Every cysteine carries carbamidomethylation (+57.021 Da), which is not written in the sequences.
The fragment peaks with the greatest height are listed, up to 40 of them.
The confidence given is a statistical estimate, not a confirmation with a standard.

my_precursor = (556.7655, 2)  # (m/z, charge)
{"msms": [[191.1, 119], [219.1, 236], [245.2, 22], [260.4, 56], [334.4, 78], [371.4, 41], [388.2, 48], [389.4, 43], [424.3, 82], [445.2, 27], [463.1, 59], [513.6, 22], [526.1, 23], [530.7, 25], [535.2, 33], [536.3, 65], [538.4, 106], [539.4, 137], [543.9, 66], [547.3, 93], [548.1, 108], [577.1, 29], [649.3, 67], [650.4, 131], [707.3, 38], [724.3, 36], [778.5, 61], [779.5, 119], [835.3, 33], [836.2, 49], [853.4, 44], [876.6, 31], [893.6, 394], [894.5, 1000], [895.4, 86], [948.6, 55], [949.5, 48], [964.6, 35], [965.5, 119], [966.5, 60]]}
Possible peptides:
#1 FADENFQ(+0.98)LK	98%
Precursor error: -1.9 ppm; Backbone bonds with an ion: 8 of 8; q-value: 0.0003
Matched peaks: a2 = 191.1; b2 = 219.1; y3-H2O = 371.4; b4-H2O = 445.2; b4 = 463.1; y4 = 536.3; precursor-H2O++ = 548.1; b5 = 577.1; y5 = 650.4; b6-NH3 = 707.3; b6 = 724.3; y6 = 779.5; b7-H2O = 835.3; b7 = 853.4; y7-H2O = 876.6; y7 = 894.5; y7 13C = 895.4; y8 = 965.5; b8 = 966.5

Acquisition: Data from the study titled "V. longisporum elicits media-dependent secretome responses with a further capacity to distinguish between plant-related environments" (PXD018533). The sample material stems from Verticillium longisporum. Sample conditions: strain: Vl43; material: culture supernatant (exoproteome); medium: simulated xylem medium; time: 4 days in test medium after 4 days pre-culture. Enzyme: trypsin. Acquisition details: instrument LTQ Orbitrap Velos, fragmentation CID. Expect fragment mass errors of up to 0.5 m/z.